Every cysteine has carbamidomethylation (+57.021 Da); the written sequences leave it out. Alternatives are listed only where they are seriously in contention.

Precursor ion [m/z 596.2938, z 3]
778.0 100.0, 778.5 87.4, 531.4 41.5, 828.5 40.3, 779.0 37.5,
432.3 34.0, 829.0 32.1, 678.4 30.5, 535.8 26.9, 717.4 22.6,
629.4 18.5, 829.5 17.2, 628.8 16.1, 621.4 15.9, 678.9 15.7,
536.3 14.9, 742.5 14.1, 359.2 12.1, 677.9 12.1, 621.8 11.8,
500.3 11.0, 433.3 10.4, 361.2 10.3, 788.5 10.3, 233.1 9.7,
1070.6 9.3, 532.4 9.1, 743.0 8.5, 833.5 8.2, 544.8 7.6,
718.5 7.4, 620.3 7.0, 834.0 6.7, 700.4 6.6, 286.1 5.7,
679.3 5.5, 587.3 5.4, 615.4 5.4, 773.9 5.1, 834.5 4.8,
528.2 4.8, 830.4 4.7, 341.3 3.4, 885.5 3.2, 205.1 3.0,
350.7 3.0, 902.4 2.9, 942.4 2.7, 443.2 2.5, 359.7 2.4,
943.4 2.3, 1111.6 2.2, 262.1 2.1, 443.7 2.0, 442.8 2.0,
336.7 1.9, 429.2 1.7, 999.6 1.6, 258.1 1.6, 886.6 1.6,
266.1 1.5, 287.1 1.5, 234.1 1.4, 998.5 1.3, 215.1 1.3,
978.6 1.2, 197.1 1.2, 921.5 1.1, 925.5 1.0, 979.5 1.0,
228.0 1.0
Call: KIVSDGN(-nh3)GMNAWVAWR
Confidence in the match: very low, 35%
Alternative assignments: KIVSDGNGMN(-nh3)AWVAWR (very low, 35%)
Localization is not certain.
Fragment matches under the best match: 341.3 = b(3), 359.2 = y(5)²⁺, 361.2 = y(2), 432.3 = y(3), 433.3 = y(3) M+1, 443.2 = b(9)²⁺, 500.3 = b(10)²⁺, 531.4 = y(4), 532.4 = y(4) M+1, 535.8 = b(11)²⁺, 628.8 = b(12)²⁺, 678.4 = b(13)²⁺, 700.4 = y(5)-NH3, 717.4 = y(5), 718.5 = y(5) M+1, 788.5 = y(6), 902.4 = y(7), 1070.6 = b(11)

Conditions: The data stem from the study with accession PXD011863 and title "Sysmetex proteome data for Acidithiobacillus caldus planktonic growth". Biological source: Acidithiobacillus caldus. Part of a biomining project studying planktonic and mineral-attached (biofilm) cells of acidophilic bacteria during chalcopyrite bioleaching, alone or in combinations and inoculation orders. This dataset holds proteomes of planktonic Acidithiobacillus caldus cells. The sample: material: planktonic cells. The enzyme used for digestion was trypsin. Data acquired on LTQ Orbitrap Elite. MS2 resolution: low (0.5 m/z tolerance).